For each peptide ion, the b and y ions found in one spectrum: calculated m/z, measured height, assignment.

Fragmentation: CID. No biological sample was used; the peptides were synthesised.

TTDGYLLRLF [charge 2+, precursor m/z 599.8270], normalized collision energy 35
203.103, 15% b2 | 279.170, 41% y2 | 318.130, 8% b3 | 331.223, 2% y5²⁺ | 375.151, 5% b4 | 435.271, 99% y3 | 460.745, 49% b8²⁺ | 517.287, 61% b9²⁺
538.214, 22% b5 | 548.355, 96% y4 | 549.303, 27% y9²⁺ | 651.298, 23% b6 | 661.440, 100% y5 | 764.383, 23% b7 | 824.503, 20% y6 | 881.524, 28% y7
920.484, 81% b8 | 996.551, 73% y8 | 1033.568, 40% b9 | 1097.599, 1% y9

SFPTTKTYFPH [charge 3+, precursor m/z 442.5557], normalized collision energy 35
235.108, 16% b2 | 497.753, 2% y8²⁺ | 537.269, 5% b9²⁺ | 546.280, 100% y9²⁺

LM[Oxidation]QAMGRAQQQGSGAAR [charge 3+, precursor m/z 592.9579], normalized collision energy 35
261.127, 6% b2 | 374.215, 3% y4 | 387.696, 1% y8²⁺ | 389.185, 3% b3 | 402.696, 2% b7²⁺ | 438.215, 2% b8²⁺ | 460.222, 5% b4 | 461.247, 3% y5
502.244, 3% b9²⁺ | 518.268, 8% y6 | 565.295, 3% y11²⁺ | 566.273, 7% b10²⁺ | 630.303, 7% b11²⁺ | 646.327, 5% y7 | 659.326, 23% y13²⁺ | 694.844, 23% y14²⁺
702.330, 2% b13²⁺ | 758.874, 100% y15²⁺ | 766.359, 1% b15²⁺ | 774.385, 6% y8 | 801.877, 9% b16²⁺ | 804.385, 2% b7 | 832.391, 1% y16²⁺ | 875.423, 1% b8
1003.481, 1% b9

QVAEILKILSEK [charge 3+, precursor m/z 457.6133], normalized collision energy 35
359.229, 9% y6²⁺ | 363.187, 18% y3 | 415.771, 18% y7²⁺ | 472.313, 82% y8²⁺ | 476.271, 18% y4 | 536.834, 27% y9²⁺ | 572.353, 100% y10²⁺ | 589.356, 9% y5

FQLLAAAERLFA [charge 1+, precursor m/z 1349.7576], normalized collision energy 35
389.218, 2% b3 | 502.302, 3% b4 | 506.309, 42% y4 | 573.340, 6% b5 | 635.351, 5% y5 | 644.377, 9% b6 | 706.388, 9% y6 | 715.414, 10% b7
777.425, 12% y7 | 844.456, 11% b8 | 848.462, 13% y8 | 961.547, 13% y9 | 1000.557, 100% b9 | 1074.631, 17% y10 | 1113.641, 27% b10 | 1202.689, 6% y11
1260.710, 65% b11

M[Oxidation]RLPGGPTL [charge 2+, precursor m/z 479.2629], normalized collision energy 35
233.150, 1% y2 | 304.144, 5% b2 | 330.202, 9% y3 | 363.192, 16% b7²⁺ | 387.224, 3% y4 | 405.745, 11% y8²⁺ | 413.716, 100% b8²⁺ | 417.228, 47% b3
444.245, 1% y5 | 514.281, 1% b4 | 541.298, 42% y6 | 571.302, 6% b5 | 628.324, 17% b6 | 654.382, 5% y7 | 826.424, 11% b8